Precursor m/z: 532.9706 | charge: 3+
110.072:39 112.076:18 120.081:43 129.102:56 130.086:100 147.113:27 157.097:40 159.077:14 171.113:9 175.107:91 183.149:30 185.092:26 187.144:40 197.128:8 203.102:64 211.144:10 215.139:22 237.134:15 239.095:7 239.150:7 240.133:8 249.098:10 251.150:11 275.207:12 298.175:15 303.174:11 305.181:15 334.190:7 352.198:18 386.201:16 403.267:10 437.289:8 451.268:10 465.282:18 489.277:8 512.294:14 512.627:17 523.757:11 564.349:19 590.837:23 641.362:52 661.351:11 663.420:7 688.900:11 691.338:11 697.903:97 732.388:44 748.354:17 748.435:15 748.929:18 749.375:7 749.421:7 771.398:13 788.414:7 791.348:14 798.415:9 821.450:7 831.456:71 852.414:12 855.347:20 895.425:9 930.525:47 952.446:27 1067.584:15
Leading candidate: TTLTLHVVAEEQKK
Assignment confidence: almost certain, 99%
Modified residues: none
Chemical formula: C70H121N19O23
Calculated mass: 1595.8883 Da
Share of listed intensity explained: 67%
Bonds covered: 11 of 13
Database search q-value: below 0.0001
Peak annotations:
mz,ion
110.072,immonium H
129.102,y1-H2O
130.086,y1-NH3
147.113,y1
171.113,int. VA
175.107,a2
185.092,b2-H2O
187.144,int. TL-CO
197.128,int. TL-H2O
203.102,b2
215.139,int. TL
237.134,int. HV
251.150,int. LH
275.207,y2
298.175,b3-H2O
334.190,b6^2+
352.198,int. TLH
386.201,int. EQK
403.267,y3
451.268,int. TLHV
465.282,int. LTLH
590.837,y10^2+
641.362,y11^2+
661.351,y5
688.900,y12-H2O^2+
697.903,y12^2+
732.388,y6
831.456,y7
930.525,y8
1067.584,y9

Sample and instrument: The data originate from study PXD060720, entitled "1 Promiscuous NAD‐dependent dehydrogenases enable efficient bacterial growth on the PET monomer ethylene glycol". Taxonomy: Paracoccus denitrificans SD1. Sample details: material: cells. The proteins had been digested by trypsin. Tandem mass spectra were obtained on Orbitrap Exploris 480 by means of HCD fragmentation.